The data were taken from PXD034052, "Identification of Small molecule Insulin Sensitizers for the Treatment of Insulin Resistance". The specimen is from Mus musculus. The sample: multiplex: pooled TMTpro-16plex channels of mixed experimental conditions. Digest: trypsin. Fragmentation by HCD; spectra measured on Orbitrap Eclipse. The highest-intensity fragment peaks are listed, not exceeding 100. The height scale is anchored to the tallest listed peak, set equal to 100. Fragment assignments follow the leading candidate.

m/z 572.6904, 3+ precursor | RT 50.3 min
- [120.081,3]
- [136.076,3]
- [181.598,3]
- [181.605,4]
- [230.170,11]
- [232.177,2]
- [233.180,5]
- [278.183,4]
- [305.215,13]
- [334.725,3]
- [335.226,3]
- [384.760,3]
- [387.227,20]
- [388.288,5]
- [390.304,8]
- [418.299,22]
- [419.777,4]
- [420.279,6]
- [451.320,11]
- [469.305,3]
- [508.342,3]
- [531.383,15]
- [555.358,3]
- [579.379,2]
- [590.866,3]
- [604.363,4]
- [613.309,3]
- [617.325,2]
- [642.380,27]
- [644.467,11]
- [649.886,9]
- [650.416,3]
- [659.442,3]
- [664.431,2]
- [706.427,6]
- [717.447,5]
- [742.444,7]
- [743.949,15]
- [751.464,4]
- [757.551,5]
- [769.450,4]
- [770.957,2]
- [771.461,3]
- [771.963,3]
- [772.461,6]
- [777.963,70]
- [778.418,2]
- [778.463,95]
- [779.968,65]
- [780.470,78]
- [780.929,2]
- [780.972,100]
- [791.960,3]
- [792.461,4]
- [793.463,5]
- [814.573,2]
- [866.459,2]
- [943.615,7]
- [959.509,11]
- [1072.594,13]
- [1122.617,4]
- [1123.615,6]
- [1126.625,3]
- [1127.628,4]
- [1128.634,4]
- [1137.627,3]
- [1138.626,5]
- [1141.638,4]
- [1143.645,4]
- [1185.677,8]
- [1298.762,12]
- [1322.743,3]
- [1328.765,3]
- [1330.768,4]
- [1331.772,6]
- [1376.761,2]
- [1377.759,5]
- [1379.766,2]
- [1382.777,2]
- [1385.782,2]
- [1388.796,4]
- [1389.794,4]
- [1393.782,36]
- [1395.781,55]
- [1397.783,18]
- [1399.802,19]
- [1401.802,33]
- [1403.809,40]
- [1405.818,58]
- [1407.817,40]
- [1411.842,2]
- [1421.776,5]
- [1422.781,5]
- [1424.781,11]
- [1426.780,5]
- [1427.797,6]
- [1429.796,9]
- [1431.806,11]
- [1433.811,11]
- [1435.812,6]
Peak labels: y1 = 451.320 | y2 = 508.342 | y4 = 664.431 | y5 = 751.464 | y7 = 959.509 | y8 = 1072.594 | y9 = 1185.677 | y10 = 1298.762 | y10(2+) = 649.886 | b1 = 418.299 | b2 = 531.383 | b3 = 644.467 | b4 = 757.551 | b5 = 814.573 | a1 = 390.304 | whole tag = 305.215
First choice: (+304.21)-ILIIGESGVGK(+304.21) and a sodium ion in place of a proton (+21.982 Da), position not fixed by the fragments - 40%; or something unlisted - 60%
Neutral mass: 1715.049 Da